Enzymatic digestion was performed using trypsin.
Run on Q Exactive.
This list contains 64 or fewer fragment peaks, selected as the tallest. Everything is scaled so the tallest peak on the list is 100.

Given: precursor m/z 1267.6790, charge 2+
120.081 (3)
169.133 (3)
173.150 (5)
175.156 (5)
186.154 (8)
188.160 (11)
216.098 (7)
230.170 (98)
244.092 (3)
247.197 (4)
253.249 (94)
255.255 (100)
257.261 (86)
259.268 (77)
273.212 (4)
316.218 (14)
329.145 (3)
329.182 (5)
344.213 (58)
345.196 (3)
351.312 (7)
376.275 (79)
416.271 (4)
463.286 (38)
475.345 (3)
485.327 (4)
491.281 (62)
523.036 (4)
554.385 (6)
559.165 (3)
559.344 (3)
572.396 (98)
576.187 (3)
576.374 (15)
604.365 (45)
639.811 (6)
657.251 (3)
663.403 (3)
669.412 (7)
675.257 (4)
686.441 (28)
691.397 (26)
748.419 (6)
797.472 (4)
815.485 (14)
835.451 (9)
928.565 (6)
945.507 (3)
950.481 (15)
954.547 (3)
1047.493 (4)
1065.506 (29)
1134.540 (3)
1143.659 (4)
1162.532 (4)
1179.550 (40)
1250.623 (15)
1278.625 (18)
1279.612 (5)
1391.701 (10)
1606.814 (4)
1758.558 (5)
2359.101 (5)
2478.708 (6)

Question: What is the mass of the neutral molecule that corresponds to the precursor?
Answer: M = (m/z − 1.00728) × 2 = 2533.343 Da.

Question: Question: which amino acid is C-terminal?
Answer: It is lysine (K).

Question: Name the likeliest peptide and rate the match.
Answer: [TMT6plex]-NFLSGSDDNVISQIENPVK[TMT6plex]
Reliability: 99%

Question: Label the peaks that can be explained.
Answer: [(120.081, "immonium F"), (216.098, "internal-SQ"), (230.170, "whole tag"), (244.092, "internal-EN"), (316.218, "a1"), (329.145, "internal-DNV"), (329.182, "internal-ISQ"), (344.213, "b1"), (376.275, "y1"), (463.286, "a2"), (475.345, "y2"), (491.281, "b2"), (554.385, "y3-H2O"), (572.396, "y3"), (576.374, "a3"), (604.365, "b3"), (663.403, "a4"), (669.412, "y4-NH3"), (686.441, "y4"), (691.397, "b4"), (748.419, "b5"), (797.472, "y5-H2O"), (815.485, "y5"), (835.451, "b6"), (928.565, "y6"), (950.481, "b7"), (1047.493, "b8-H2O"), (1065.506, "b8"), (1143.659, "y8"), (1162.532, "b9-NH3"), (1179.550, "b9"), (1250.623, "a10"), (1278.625, "b10"), (1391.701, "b11")]